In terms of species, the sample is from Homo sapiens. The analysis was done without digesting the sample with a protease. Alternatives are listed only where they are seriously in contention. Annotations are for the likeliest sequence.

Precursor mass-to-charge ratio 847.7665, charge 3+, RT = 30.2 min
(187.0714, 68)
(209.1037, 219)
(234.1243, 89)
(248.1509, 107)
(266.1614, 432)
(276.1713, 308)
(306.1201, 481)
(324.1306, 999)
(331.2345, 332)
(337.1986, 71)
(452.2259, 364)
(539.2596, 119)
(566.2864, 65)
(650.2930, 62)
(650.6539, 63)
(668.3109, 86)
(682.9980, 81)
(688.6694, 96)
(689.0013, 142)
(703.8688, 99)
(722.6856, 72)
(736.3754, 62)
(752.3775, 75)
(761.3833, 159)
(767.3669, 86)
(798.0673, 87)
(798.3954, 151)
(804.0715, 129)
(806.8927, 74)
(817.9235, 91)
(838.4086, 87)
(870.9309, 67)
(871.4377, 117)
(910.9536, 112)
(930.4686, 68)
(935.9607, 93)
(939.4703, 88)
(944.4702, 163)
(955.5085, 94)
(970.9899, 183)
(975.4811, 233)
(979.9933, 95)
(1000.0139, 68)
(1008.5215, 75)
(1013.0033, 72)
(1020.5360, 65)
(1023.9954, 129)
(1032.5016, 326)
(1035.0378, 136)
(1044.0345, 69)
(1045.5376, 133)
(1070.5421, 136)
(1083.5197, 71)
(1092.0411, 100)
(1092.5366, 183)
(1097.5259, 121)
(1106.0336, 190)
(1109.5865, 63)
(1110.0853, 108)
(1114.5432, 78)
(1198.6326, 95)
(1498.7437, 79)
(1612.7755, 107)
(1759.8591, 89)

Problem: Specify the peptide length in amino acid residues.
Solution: The peptide is 22 residues long.

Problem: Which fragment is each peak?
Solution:
| m/z | ion |
|---|---|
| 324.1306 | b(3) |
| 306.1201 | b(3)-H2O |
| 266.1614 | HK internal |
| 452.2259 | b(4) |
| 331.2345 | y(3) |
| 1032.5016 | b(18)(2+) |
| 276.1713 | FK internal |
| 209.1037 | AH internal |
| 1106.0336 | b(19)(2+) |
| 761.3833 | b(13)(2+) |
| 1045.5376 | y(18)(2+) |
| 1023.9954 | b(18)-NH3(2+) |
| 1097.5259 | b(19)-NH3(2+) |
| 539.2596 | b(5) |
| 910.9536 | b(16)(2+) |
| 1110.0853 | y(19)(2+) 13C |
| 703.8688 | b(12)(2+) |
| 817.9235 | b(14)(2+) |
| 838.4086 | b(8) |
| 767.3669 | b(7) |
| 1114.5432 | b(10)-NH3 |
| 752.3775 | b(13)-H2O(2+) |
| 337.1986 | AHK internal |
| 187.0714 | b(2) |
| 1020.5360 | y(9) |
| 566.2864 | b(10)(2+) |
| 1109.5865 | y(19)(2+) |
| 650.2930 | b(6)-H2O |

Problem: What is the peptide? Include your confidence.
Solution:
#1 DAHKSEVAHRFKDLGEENFKAL, 99%

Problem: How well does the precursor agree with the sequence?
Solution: Referenced to the computed m/z of 847.7663, the error is +0.2 ppm.

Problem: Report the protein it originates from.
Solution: Albumin (ALB, P02768), residues 25 to 46.

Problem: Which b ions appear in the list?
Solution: b2, b3, b4, b5, b7, b8, b10, b12, b13, b14, b16, b18 and b19.